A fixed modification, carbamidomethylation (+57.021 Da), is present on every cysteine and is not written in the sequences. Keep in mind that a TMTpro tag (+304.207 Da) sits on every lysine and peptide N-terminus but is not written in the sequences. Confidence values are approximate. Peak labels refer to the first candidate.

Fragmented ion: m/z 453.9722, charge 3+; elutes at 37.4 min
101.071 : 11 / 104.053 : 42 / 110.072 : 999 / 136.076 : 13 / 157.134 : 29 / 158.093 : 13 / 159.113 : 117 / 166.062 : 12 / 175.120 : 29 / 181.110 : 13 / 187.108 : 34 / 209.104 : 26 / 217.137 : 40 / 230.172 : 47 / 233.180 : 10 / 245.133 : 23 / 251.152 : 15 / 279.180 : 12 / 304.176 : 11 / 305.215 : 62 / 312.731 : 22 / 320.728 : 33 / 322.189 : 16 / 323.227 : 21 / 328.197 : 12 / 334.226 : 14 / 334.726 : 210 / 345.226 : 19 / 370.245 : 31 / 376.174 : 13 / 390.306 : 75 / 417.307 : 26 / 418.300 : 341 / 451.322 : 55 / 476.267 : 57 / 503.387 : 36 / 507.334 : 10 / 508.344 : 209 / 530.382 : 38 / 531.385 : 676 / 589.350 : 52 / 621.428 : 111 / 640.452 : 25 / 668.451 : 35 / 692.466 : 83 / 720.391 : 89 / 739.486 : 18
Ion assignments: 110.072 [immonium H], 181.110 [int. HA-CO], 209.104 [int. HA], 251.152 [int. LH], 305.215 [tag ion], 322.189 [int. LHA], 334.726 [b3++], 370.245 [b4++], 390.306 [a1+], 418.300 [b1+], 451.322 [y1+], 503.387 [a2+], 508.344 [y2+], 531.385 [b2+], 621.428 [y3+], 640.452 [a3+], 668.451 [b3+], 692.466 [y4+], 739.486 [b4+]
First choice: ILHALGK
Reliability: uncertain, 50%
Next best: ILHAIGK [uncertain, 50%]

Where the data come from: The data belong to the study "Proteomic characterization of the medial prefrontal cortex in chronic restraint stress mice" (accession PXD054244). Sample organism: Mus musculus. Recorded for this sample: material: medial prefrontal cortex. Cleaved with trypsin. These spectra were measured on Orbitrap Fusion Lumos.